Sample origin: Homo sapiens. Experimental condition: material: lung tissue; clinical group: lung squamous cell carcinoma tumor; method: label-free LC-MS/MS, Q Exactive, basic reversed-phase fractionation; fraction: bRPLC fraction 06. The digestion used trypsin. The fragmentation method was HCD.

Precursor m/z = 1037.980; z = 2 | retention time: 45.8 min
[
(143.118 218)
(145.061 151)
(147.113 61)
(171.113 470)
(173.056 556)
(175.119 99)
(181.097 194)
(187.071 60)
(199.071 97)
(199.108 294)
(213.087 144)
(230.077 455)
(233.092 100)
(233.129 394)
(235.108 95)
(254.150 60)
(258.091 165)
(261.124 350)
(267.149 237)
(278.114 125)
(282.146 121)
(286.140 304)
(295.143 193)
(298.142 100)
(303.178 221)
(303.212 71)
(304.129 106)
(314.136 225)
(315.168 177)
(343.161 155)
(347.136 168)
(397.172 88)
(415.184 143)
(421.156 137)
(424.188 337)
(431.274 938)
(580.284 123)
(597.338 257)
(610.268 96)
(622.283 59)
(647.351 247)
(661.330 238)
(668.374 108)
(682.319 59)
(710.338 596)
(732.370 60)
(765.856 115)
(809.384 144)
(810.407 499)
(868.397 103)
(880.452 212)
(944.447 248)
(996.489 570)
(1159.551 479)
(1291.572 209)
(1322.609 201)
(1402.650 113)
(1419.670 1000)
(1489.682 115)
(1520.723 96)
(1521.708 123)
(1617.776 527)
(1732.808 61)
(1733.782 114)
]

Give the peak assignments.
internal GI-CO 143.118 | a1 145.061 | y1 147.113 | internal GI 171.113 | b1 173.056 | internal PT-H2O 181.097 | internal PT 199.108 | internal DP 213.087 | b2 230.077 | internal PY-CO 233.129 | internal PY 261.124 | internal GID 286.140 | y2 303.212 | internal DPT 314.136 | a3 315.168 | b3 343.161 | internal PYY 424.188 | y3 431.274 | y8^2 580.284 | internal PYYW 610.268 | internal PTPYY 622.283 | y5 647.351 | y10^2 710.338 | y12^2 809.384 | y6 810.407 | y7 996.489 | y8 1159.551 | y9 1322.609 | y10-NH3 1402.650 | y10 1419.670 | y11 1520.723 | y12 1617.776 | y13 1732.808

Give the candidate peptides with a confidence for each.
[Carbamyl]-EGIDPTPYYWYTDQRK, 99%

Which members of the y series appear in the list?
y1, y2, y3, y5, y6, y7, y8, y9, y10, y11, y12 and y13.

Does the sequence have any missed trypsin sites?
n = 1; after R15.

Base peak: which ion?
mz=1419.670; ion=y10; description=the last 10 residues (PYYWYTDQRK), charge 1+

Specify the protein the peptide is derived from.
Asparagine--tRNA ligase, cytoplasmic (NARS1, O43776), residues 492 to 507.